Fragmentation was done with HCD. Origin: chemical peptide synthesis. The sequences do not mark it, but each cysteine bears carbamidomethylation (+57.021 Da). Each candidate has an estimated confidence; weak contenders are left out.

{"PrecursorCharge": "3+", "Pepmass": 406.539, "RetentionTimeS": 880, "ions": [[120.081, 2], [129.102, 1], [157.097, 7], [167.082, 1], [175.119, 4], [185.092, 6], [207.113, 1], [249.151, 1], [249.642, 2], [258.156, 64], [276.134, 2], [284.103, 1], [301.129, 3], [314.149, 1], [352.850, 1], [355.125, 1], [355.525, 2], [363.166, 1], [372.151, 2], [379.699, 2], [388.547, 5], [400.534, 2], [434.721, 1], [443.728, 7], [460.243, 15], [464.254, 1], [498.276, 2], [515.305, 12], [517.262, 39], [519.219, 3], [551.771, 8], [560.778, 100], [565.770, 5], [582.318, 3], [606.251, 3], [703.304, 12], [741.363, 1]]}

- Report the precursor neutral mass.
  1216.595 Da = 3 × (m/z − 1.00728).

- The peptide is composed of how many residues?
  Number of residues: 10.

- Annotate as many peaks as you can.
  y1 at 175.119, y4 at 515.305, y4^2 at 258.156, y6^2 at 379.699, y7^2 at 443.728, y8^2 at 517.262, y9^2 at 560.778, b2 at 185.092, b6 at 703.304, y4-17 at 498.276, y4-18^2 at 249.151, y4-17^2 at 249.642, y6-17 at 741.363, y7-18^2 at 434.721, y9-18^2 at 551.771, b2-18 at 167.082, b3-18 at 314.149, a2 at 157.097, p-18^3 at 400.534, int(FQ) at 276.134, int(SFQ) at 363.166, int(QQD) at 372.151, int(FQQD) at 519.219, immonium F at 120.081

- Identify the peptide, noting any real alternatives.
  1. PSFQQDPSRR	99%

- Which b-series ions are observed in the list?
  b2 and b6.

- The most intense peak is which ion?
  Ion y9^2 is the peak at m/z 560.778: the last 9 residues (SFQQDPSRR), charge 2+.

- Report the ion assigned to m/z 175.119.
  m/z 175.119 is due to y1, that is, the last residue (R), charge 1+.

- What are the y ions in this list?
  y1, y4, y6, y7, y8 and y9.